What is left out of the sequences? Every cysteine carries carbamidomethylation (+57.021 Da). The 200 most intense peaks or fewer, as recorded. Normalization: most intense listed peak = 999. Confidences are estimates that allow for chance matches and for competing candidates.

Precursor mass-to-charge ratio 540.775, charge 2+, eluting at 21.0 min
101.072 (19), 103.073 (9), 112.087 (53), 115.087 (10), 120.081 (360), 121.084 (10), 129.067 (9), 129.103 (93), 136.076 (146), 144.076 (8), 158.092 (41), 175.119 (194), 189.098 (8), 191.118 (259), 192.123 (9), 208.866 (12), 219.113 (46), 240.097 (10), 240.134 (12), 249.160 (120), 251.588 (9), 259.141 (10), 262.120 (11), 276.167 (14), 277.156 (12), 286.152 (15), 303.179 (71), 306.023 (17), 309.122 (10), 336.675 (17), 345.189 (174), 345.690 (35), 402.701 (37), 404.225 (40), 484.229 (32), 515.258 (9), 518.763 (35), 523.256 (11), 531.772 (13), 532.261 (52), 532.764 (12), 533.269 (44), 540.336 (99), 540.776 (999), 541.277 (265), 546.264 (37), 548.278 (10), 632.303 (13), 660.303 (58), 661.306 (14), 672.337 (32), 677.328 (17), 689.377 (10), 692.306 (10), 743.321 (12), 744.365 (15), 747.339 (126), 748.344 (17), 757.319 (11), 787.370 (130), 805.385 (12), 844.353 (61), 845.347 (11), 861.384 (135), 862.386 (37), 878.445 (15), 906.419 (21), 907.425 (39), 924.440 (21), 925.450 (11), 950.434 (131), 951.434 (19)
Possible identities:
1) IYDREQTR - 0.99
PTMs: none | Elemental formula: C45H73N15O16 | Matched intensity: 61% | Bond coverage: 7 of 7 | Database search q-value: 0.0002 | Protein match: Ras GTPase-activating-like protein IQGAP1 (IQGAP1, P46940) | Organism: Homo sapiens | Precursor neutral mass: 1079.535 Da
Ion assignments:
immonium Q 101.072
immonium R-NH3 112.087
immonium Y 136.076
y1-NH3 158.092
y1 175.119
a2 249.160
b2-H2O 259.141
y2 276.167
b2 277.156
internal-RE 286.152
y5-NH3²⁺ 336.675
y5²⁺ 345.189
y5²⁺+i 345.690
y6²⁺ 402.701
y3 404.225
y7²⁺ 484.229
y4-H2O 515.258
prec-H2O²⁺ 531.772
prec-NH3²⁺ 532.261
prec-NH3²⁺+i 532.764
prec²⁺ 540.776
prec²⁺+i 541.277
b4 548.278
b5-NH3 660.303
b5-NH3+i 661.306
y5-NH3 672.337
b5 677.328
y5 689.377
b6-H2O 787.370
b6 805.385
b7 906.419
y7-NH3 950.434
y7-NH3+i 951.434

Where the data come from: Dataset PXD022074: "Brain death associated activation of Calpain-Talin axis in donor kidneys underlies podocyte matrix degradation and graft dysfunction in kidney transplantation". Species sampled: Homo sapiens. Enzyme used for proteolysis: trypsin. The instrument used was Q Exactive HF.